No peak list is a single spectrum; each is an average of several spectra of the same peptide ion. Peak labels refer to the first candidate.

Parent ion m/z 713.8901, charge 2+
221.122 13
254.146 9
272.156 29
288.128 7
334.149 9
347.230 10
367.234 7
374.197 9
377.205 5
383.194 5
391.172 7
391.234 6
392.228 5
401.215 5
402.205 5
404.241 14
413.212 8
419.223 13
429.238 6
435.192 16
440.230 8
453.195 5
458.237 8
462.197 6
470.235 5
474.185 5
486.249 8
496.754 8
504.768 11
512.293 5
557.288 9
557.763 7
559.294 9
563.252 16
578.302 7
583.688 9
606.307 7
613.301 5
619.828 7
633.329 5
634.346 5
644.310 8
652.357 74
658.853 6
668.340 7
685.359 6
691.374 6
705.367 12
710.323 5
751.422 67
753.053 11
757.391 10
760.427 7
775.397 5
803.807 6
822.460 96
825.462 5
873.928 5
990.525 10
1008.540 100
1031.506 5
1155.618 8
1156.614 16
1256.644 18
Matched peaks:
347.230 → y3
404.241 → y4
652.357 → y6
751.422 → y7
822.460 → y8
1008.540 → y9
504.768 → y9^2+
1155.618 → y10
578.302 → y10^2+
1256.644 → y11
685.359 → y12^2+
272.156 → b3
419.223 → b4
775.397 → b7
634.346 → y6-18
990.525 → y9-18
619.828 → y11-18^2+
254.146 → b3-18
401.215 → b4-18
757.391 → b7-18
391.234 → a4
705.367 → precursor-17^2+
334.149 → int(FW)
435.192 → int(TFW)
458.237 → int(WAVT)
Leading candidate: GITFWAVTFGTVK
Reliability: very high, 99%
Lower-ranked matches: n/a
PTMs: none; Formula: C70H103N15O17; Monoisotopic mass: 1425.7656 Da; Backbone bonds with an ion: 9 of 12

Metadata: The sample was sourced from Zea mays. How were the ions fragmented? By CID.